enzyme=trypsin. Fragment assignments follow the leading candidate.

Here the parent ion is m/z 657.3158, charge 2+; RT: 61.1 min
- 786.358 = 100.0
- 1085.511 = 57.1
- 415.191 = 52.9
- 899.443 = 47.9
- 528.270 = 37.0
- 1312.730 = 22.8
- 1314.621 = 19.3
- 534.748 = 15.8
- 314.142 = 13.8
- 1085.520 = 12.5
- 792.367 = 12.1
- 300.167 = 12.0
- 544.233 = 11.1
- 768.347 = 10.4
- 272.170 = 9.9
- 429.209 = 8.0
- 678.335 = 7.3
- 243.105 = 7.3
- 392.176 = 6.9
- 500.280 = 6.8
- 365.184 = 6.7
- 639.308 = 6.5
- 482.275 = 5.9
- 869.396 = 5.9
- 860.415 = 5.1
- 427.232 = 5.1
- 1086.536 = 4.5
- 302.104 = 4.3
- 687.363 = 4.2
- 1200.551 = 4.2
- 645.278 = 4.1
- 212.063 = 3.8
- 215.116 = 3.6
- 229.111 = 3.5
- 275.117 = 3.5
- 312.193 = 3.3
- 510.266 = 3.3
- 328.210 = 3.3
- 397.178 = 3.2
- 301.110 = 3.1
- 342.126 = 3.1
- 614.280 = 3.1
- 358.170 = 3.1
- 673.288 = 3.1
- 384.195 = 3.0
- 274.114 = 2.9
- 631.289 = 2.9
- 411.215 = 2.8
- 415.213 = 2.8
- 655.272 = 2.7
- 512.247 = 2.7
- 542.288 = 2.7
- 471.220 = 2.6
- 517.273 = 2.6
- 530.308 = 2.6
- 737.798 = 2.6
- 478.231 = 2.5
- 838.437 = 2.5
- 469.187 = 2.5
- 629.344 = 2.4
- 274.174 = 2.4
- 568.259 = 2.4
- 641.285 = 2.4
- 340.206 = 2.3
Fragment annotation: [(229.111, "b(2)"), (243.105, "y(2)"), (272.170, "int(WI-CO)"), (300.167, "int(WI)"), (314.142, "y(3)"), (397.178, "b(3)-H2O"), (415.191, "b(3)"), (415.213, "int(ETIA)"), (427.232, "y(4)"), (429.209, "int(WIE)"), (510.266, "b(4)-H2O"), (528.270, "y(5)"), (544.233, "int(DWIE)"), (639.308, "b(5)-H2O"), (768.347, "b(6)-H2O"), (786.358, "b(6)"), (869.396, "b(7)-H2O"), (899.443, "y(8)"), (1085.520, "y(9)"), (1200.551, "y(10)")]
Ranking:
- IDWIEETIASH (0.99)
Mods: none
Molecular formula: C59H88N14O20
Precursor mass error: -9.8 ppm
Matched intensity: 57%
Neutral mass: 1312.617 Da
Cleavage: one end was not made by the enzyme
Order taken from the database: I4-E6, S10-H11